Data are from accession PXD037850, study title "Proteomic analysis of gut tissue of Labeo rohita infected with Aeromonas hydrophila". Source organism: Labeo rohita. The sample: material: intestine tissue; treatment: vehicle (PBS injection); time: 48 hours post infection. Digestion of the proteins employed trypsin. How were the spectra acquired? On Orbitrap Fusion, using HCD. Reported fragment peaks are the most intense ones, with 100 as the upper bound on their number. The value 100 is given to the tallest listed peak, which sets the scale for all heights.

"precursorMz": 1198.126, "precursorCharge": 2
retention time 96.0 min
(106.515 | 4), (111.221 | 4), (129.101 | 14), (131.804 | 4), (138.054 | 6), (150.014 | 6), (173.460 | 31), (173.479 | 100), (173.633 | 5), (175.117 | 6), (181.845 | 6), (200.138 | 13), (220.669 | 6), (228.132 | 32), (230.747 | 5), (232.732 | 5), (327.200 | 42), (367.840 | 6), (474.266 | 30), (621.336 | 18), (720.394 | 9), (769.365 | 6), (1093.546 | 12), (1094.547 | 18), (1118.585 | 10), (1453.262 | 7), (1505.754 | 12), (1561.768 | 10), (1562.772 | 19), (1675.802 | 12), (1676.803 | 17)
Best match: (cam)-VAVFFVNGPNTVTQEFSAAALR, weak
Marked peaks:
ion	m/z
b3	327.200
b2	228.132
b4	474.266
b5	621.336
y16 isotope	1676.803
a1	129.101
a2	200.138
y10	1093.546
y16	1675.802
y15	1561.768
b6	720.394
y1	175.117